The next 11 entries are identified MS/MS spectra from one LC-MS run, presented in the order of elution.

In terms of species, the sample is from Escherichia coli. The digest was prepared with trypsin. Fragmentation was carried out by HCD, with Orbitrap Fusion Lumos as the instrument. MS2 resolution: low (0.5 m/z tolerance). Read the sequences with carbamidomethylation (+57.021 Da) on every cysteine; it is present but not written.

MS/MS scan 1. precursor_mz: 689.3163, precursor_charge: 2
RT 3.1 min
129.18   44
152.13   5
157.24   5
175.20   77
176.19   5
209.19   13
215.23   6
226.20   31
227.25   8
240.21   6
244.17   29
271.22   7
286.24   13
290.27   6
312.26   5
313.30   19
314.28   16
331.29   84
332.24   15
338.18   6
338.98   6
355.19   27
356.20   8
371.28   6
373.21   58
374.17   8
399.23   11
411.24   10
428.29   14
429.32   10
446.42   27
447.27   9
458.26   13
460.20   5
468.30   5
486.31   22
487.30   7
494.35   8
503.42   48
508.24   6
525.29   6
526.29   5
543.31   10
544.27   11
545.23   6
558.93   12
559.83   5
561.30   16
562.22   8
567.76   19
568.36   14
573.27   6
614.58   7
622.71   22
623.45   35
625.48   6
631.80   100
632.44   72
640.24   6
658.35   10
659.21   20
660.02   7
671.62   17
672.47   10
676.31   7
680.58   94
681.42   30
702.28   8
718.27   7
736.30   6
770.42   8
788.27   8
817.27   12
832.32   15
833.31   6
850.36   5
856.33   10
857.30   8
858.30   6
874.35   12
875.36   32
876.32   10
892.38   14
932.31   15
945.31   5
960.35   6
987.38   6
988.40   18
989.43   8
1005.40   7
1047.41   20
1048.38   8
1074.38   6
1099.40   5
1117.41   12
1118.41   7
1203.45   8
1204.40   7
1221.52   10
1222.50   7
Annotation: y1 175.20; y2 331.29; y3 446.42; y4 561.30; y5 676.31; y7 892.38; y8 1005.40; y8(2+) 503.42; y9(2+) 567.76; y10(2+) 631.80; b2 244.17; b3 373.21; b4 486.31; b5 573.27; b6 702.28; b7 817.27; b8 932.31; b9 1047.41; b10 1203.45; y1-18 157.24; y2-18 313.30; y3-18 428.29; y4-18 543.31; y4-17 544.27; y5-18 658.35; y6-17 788.27; y7-17 875.36; b2-18 226.20; b3-18 355.19; b4-18 468.30; a4 458.26; precursor-18(2+) 680.58; b3 13C 374.17; y3 13C 447.27; b4 13C 487.30; y4 13C 562.22; y7-17 13C 876.32; b9 13C 1048.38; b10 13C 1204.40
Top candidate: DKEISEDDDRR
Match probability: 99%
Molecular formula: C53H88N18O25
Precursor neutral mass: 1376.618 Da

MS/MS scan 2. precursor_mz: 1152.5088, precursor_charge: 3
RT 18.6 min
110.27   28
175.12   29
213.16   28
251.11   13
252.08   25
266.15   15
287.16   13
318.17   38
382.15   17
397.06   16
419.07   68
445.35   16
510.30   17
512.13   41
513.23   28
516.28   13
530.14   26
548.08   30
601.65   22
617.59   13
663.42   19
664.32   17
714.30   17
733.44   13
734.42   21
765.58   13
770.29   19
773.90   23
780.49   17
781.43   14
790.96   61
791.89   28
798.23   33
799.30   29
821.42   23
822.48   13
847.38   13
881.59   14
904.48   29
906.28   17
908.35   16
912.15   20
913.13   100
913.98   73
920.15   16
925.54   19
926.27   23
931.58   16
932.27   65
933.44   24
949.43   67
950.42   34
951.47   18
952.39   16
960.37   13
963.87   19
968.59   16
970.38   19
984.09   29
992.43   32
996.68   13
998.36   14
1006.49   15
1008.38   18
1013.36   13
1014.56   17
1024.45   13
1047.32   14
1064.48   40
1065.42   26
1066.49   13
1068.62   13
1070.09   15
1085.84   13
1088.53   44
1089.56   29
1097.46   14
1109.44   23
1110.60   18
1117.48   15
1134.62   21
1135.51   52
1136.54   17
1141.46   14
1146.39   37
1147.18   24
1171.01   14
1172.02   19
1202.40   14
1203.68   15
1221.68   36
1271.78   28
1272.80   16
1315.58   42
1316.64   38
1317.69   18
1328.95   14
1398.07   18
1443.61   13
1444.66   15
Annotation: y1 175.12; y7 663.42; y8 734.42; y9 821.42; y10 949.43; y11 1064.48; y14 1315.58; y15 1443.61; y16(2+) 790.96; y18(2+) 913.13; y23(2+) 1172.02; y27(2+) 1398.07; b3 318.17; b5 548.08; b9 1013.36; b5-18 530.14; b10-17 1097.46; a7 770.29; b7 or b22(3+) 798.23; y9 13C 822.48; y10 13C 950.42; y11 13C 1065.42; y14 13C 1316.64
Top candidate: [Acetyl]-STSDDIHNTTATGKCPFHQGGHDQSAGAGTTTR
Match probability: 99%
Molecular formula: C139H215N47O55S
Precursor neutral mass: 3454.505 Da

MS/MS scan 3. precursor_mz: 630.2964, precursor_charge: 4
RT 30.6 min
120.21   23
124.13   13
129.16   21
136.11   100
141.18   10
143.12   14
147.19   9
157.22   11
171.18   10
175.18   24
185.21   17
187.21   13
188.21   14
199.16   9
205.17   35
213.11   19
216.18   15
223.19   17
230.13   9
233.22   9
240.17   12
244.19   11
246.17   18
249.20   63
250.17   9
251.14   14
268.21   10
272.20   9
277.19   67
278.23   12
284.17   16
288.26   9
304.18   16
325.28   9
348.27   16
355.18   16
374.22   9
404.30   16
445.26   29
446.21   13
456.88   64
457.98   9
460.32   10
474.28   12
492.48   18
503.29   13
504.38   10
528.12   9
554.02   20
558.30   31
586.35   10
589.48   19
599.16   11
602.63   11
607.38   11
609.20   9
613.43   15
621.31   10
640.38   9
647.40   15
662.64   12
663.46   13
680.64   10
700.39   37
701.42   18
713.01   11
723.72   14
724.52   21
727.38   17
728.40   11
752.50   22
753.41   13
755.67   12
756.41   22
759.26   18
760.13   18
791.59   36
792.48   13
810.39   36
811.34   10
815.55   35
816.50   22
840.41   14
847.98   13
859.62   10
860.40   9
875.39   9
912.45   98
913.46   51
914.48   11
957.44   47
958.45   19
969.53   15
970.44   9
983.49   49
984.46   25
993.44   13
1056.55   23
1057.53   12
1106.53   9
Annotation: y1 175.18; y3 404.30; y4 503.29; y5 640.38; y6 727.38; y7 840.41; y8 969.53; y9 1106.53; y14(2+) 791.59; y15(2+) 847.98; y16(2+) 912.45; b2 251.14; b5 609.20; a2 223.19; immonium Y 136.11; y8 13C 970.44
Top candidate: YSDNESQLASVM[Oxidation]AHEISHVTQR
Match probability: 99%
Molecular formula: C104H164N32O39S
Precursor neutral mass: 2517.156 Da

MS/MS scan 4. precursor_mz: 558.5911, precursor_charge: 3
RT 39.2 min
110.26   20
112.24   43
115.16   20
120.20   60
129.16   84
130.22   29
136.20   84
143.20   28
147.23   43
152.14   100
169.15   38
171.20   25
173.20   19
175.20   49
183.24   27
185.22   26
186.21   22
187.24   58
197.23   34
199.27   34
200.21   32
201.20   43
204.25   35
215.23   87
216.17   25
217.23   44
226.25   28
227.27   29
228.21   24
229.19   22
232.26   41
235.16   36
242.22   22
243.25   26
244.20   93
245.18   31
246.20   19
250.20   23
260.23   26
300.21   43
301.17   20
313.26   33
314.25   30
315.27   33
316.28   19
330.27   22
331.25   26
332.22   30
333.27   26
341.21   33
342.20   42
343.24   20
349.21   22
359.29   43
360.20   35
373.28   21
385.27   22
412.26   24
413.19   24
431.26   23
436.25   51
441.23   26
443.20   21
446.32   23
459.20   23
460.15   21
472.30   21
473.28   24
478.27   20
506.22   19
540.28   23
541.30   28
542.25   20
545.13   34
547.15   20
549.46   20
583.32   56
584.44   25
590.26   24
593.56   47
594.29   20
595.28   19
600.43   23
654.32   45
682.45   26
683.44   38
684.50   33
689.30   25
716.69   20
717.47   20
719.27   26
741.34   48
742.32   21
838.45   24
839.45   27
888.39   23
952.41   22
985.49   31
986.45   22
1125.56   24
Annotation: y1 175.20; y3 349.21; y4 436.25; y5 583.32; y6 654.32; y7 741.34; y8 888.39; y9 985.49; b2 143.20; b4 315.27; b5 443.20; b6 590.26; b7 689.30; y3-18 331.25; y3-17 332.22; a2 115.16; immonium F 120.20; y5 13C 584.44; y7 13C 742.32; y9 13C 986.45
Top candidate: AADGQM[Oxidation]VPFSAFSSSR
Match probability: 99%
Molecular formula: C71H108N20O25S
Precursor neutral mass: 1672.751 Da

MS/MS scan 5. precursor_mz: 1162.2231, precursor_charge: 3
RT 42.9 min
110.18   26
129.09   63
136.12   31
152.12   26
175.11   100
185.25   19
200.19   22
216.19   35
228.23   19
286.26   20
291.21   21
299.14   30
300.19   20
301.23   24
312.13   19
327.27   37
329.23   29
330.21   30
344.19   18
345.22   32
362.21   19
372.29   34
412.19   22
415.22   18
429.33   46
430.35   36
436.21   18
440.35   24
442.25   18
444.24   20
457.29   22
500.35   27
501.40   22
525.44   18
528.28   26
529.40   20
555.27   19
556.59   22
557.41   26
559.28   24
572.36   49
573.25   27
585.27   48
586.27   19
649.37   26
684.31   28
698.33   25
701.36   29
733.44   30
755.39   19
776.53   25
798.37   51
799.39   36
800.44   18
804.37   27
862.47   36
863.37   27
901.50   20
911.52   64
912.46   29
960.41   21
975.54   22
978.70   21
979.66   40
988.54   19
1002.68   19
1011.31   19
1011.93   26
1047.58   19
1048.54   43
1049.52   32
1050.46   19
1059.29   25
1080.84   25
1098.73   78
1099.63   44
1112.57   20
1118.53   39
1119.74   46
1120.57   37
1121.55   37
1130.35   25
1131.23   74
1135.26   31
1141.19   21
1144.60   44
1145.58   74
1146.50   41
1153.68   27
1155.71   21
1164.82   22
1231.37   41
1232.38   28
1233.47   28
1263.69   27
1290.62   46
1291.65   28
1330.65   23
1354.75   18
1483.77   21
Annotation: y1 175.11; y3 436.21; y5 649.37; y7 862.47; y8 975.54; y9 1112.57; y12 1354.75; y13 1483.77; y30(3+) 1119.74; b3 344.19; b4 457.29; b5 528.28; b6 585.27; b7 698.33; b9 960.41; b16(2+) 901.50; a5 or b10-18(2+) 500.35; immonium H 110.18; immonium Y 136.12; b6 13C 586.27
Top candidate: KTNLAGLM[Oxidation]DGYFHHEASIEGGQHLNVNVM[Oxidation]NR
Match probability: 99%
Molecular formula: C148H230N46O48S2
Precursor neutral mass: 3483.647 Da

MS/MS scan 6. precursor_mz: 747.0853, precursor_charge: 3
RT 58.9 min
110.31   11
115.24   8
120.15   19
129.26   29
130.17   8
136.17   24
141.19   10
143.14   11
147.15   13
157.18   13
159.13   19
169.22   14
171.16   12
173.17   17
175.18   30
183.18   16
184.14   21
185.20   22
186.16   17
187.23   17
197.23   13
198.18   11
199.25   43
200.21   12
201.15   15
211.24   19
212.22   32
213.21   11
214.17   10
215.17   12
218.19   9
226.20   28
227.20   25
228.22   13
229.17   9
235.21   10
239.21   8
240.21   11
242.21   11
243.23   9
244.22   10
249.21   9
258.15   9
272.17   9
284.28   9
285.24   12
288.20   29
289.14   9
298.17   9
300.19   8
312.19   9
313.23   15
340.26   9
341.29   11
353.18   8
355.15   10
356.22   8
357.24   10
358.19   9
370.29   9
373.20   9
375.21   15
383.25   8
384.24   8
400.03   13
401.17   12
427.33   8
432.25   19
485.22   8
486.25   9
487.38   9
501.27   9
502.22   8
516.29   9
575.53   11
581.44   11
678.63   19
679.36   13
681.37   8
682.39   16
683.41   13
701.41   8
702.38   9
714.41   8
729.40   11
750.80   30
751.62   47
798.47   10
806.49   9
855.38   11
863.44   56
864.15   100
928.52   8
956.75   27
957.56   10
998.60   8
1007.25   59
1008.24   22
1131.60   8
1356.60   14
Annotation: y1 175.18; y3 373.20; y7 798.47; y10(2+) 581.44; y12(2+) 702.38; y15(2+) 863.44; y17(2+) 956.75; y18(2+) 1007.25; a2 199.25; a3 300.19; immonium F 120.15
Top candidate: LLTGEPQPIEFTDRVVAVVR
Match probability: 99%
Molecular formula: C101H167N27O30
Precursor neutral mass: 2238.234 Da

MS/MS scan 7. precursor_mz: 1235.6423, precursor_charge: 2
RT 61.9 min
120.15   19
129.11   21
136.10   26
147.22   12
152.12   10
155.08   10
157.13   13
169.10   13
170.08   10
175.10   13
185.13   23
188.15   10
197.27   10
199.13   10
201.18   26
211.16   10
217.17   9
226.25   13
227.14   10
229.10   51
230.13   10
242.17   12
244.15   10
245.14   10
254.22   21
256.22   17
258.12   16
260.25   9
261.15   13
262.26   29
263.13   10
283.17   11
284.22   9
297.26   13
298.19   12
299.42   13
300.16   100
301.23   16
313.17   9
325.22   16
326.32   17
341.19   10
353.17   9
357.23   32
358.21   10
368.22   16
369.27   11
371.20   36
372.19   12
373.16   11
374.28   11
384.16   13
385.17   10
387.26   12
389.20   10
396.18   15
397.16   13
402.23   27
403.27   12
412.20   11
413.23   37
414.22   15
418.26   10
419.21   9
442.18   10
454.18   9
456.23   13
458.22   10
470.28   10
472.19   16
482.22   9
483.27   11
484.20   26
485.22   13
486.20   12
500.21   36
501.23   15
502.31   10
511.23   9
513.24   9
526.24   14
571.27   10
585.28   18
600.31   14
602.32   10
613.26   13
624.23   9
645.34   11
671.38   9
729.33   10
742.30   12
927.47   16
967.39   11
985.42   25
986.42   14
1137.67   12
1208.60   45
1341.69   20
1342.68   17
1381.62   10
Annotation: y1 147.22; y2 260.25; y3 357.23; y4 472.19; y5 600.31; y6 729.33; y11 1341.69; y11(2+) 671.38; b2 229.10; b3 300.16; b4 413.23; b5 484.20; y1-18 129.11; y2-18 242.17; b2-18 211.16; b13-18 1208.60; a2 201.18; a5 456.23; immonium Y 136.10; y3 13C 358.21; y11 13C 1342.68
Top candidate: DLALAYSPGVAAPCLEIEKDPLK
Match probability: 98%
Molecular formula: C111H180N26O35S
Precursor neutral mass: 2469.270 Da

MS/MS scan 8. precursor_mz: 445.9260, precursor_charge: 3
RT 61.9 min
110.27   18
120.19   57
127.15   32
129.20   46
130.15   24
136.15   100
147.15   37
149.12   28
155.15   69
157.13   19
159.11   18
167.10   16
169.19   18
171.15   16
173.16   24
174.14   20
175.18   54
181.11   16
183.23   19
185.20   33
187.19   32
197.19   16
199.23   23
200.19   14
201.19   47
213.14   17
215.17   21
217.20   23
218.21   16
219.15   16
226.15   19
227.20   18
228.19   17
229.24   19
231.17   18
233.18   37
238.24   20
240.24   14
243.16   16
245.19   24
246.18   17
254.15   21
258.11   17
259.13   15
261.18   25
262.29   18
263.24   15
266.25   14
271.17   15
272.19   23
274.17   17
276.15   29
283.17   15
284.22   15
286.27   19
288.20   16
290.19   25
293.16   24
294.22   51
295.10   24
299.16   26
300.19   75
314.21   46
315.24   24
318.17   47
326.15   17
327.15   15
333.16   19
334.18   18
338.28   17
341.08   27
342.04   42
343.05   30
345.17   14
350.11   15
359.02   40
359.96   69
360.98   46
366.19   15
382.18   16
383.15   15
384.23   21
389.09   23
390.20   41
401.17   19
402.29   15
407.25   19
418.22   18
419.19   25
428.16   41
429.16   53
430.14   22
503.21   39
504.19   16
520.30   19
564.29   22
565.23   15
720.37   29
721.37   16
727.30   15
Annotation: y1 147.15; y2 294.22; y3 407.25; y4 520.30; y6 720.37; b2 276.15; b3 390.20; b4 503.21; b2-18 258.11; immonium F 120.19; b4 13C 504.19; y6 13C 721.37
Top candidate: M[Oxidation]KNLIAELLFK
Match probability: 99%
Molecular formula: C62H106N14O16S
Precursor neutral mass: 1334.756 Da

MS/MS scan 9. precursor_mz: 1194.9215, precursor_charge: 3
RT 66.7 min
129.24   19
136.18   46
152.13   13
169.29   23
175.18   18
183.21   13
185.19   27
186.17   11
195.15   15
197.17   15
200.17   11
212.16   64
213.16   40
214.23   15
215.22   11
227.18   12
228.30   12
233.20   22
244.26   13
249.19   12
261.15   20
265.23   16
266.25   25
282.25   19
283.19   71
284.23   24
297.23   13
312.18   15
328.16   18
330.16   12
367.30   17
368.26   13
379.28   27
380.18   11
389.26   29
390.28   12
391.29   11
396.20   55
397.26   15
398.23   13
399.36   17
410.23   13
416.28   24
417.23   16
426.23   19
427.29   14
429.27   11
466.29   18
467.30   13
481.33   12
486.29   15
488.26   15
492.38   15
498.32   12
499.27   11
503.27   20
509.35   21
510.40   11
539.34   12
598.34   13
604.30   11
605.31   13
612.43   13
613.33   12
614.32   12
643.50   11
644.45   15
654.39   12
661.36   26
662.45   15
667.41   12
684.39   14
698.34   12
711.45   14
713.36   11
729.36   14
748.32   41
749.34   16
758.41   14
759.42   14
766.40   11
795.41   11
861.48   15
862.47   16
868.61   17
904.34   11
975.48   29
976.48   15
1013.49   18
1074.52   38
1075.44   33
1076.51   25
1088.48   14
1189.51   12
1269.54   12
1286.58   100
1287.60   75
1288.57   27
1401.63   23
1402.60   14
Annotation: y1 175.18; y4 416.28; y5 503.27; y6 604.30; y7 661.36; y8 748.32; y9 861.48; y10 975.48; y10(2+) 488.26; y11 1074.52; y12 1189.51; y13 1286.58; y14 1401.63; b2 212.16; b3 283.19; b4 396.20; b5 509.35; b16(2+) 868.61; a5 481.33; a7 729.36; immonium Y 136.18; b4 13C 397.26; y8 13C 749.34; y10 13C 976.48; y11 13C 1075.44; y13 13C 1287.60; y14 13C 1402.60
Top candidate: NPALITM[Oxidation]FDRPTFSAGAVYIDPDVNISGTSPSGR
Match probability: 99%
Molecular formula: C157H244N42O52S
Precursor neutral mass: 3581.743 Da

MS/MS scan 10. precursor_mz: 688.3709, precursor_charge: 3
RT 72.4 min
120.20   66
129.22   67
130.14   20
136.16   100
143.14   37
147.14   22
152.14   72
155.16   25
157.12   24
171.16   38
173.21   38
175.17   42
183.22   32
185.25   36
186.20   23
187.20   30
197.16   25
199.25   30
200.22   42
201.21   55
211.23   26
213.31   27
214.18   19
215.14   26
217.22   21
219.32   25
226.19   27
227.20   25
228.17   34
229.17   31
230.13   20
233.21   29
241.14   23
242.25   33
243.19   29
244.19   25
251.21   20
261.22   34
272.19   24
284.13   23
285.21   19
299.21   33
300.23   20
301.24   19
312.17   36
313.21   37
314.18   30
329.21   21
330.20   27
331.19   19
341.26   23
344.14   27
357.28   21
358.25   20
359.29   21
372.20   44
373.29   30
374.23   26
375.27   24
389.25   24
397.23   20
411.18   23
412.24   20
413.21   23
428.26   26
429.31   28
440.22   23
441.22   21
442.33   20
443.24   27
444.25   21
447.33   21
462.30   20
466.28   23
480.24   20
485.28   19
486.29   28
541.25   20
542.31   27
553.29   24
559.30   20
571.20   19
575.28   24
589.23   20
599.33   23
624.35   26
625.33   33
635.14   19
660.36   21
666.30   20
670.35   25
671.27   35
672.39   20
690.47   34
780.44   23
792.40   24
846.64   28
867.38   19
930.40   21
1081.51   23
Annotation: y1 175.17; y2 312.17; y3 440.22; y4 553.29; y6 780.44; y9 1081.51; y12(2+) 690.47; y15(2+) 846.64; b3 372.20; b4 443.24; b5 571.20; b2-18 241.14; a3 344.14; y9(2+) or y14(3+) 541.25; y5 or b6-18 666.30
Top candidate: [Acetyl]-TDIAQLLGKDADNLLQHR
Match probability: 90%
Molecular formula: C88H147N27O30
Precursor neutral mass: 2062.091 Da

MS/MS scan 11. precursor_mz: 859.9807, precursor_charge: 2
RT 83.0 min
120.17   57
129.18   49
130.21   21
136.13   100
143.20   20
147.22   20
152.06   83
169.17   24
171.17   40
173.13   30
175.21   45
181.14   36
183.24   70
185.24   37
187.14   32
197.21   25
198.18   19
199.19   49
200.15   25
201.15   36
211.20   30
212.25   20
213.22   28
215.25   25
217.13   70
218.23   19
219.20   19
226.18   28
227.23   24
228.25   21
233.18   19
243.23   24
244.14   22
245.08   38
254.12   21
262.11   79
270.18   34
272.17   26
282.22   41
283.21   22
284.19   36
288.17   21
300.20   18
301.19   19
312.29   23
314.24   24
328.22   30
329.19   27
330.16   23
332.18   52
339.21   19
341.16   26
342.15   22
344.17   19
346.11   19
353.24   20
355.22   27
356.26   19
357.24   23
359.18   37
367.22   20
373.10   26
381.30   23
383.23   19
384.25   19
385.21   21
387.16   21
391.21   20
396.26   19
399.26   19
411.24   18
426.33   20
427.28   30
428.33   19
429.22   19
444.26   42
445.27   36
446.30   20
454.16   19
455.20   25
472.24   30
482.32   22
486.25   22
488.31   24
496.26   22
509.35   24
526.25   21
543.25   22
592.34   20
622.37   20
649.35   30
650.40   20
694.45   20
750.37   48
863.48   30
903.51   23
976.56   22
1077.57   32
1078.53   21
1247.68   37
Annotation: y1 147.22; y4 332.18; y5 445.27; y6 592.34; y7 649.35; y8 750.37; y9 863.48; y10 976.56; y11 1077.57; y13 1247.68; b2 262.11; b3 359.18; b4 472.24; b5 543.25; y5-18 427.28; b2-17 245.08; b3-18 341.16; b4-18 454.16; b4-17 455.20; b5-17 526.25; a4 444.26; y11 13C 1078.53
Top candidate: M[Oxidation]NPIAVTLLTGFLGAGK
Match probability: 98%
Molecular formula: C78H131N19O22S
Precursor neutral mass: 1717.947 Da